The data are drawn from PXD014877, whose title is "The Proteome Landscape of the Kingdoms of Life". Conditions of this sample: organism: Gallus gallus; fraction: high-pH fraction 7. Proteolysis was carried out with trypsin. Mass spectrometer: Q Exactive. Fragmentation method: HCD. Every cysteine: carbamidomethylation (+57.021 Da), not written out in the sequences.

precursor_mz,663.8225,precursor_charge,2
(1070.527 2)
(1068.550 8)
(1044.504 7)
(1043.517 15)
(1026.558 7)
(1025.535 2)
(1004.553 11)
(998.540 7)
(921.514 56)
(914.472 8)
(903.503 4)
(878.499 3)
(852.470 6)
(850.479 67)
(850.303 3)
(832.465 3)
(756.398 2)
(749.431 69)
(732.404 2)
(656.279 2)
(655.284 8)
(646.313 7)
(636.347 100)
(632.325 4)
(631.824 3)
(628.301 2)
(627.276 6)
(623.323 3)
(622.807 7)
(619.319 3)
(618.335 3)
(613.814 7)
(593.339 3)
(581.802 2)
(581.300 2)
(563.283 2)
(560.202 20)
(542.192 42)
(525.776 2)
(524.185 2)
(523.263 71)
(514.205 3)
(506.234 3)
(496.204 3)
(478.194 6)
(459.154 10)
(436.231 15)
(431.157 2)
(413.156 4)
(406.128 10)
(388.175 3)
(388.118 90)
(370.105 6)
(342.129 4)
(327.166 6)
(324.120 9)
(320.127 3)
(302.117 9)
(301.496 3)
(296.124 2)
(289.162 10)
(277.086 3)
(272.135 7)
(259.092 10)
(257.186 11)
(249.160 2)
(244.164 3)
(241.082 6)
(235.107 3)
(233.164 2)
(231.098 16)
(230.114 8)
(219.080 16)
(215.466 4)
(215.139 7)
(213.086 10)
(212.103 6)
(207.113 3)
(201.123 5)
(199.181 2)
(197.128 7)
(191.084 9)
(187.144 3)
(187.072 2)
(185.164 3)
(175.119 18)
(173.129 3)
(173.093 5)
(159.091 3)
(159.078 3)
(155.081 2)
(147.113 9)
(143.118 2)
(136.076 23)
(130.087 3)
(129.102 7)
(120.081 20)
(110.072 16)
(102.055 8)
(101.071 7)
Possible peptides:
  EEM(ox)ATILSFNR, 65%
  EEM(ox)ATLLSFNR, 30%
The I/L forms fit the peaks equally well.
Precursor neutral mass: 1325.630 Da
Ion assignments (first sequence): [(102.055, "a1"), (120.081, "Imm-F"), (155.081, "internal-AT-H2O"), (173.093, "internal-AT"), (173.129, "internal-LS-CO"), (175.119, "y1"), (187.144, "internal-TI-CO"), (191.084, "internal-M(ox)A-CO"), (197.128, "internal-TI-H2O"), (201.123, "internal-LS"), (207.113, "internal-SF-CO"), (215.139, "internal-TI"), (219.080, "internal-M(ox)A"), (231.098, "a2"), (235.107, "internal-SF"), (241.082, "b2-H2O"), (259.092, "b2"), (272.135, "y2-NH3"), (277.086, "internal-EM(ox)"), (289.162, "y2"), (302.117, "internal-M(ox)AT-H2O"), (320.127, "internal-M(ox)AT"), (342.129, "b3-CH4SO"), (388.118, "b3-H2O"), (406.128, "b3"), (436.231, "y3"), (459.154, "b4-H2O"), (506.234, "y4-NH3"), (523.263, "y4"), (525.776, "y9-H2O(2+)"), (560.202, "b5-H2O"), (618.335, "y5-H2O"), (619.319, "y5-NH3"), (631.824, "parent-CH4SO(2+)"), (632.325, "parent-CH4SO(2+) isotope"), (636.347, "y5"), (732.404, "y6-NH3"), (749.431, "y6"), (832.465, "y7-H2O"), (850.479, "y7"), (903.503, "y8-H2O"), (921.514, "y8"), (1004.553, "y9-CH4SO"), (1068.550, "y9")]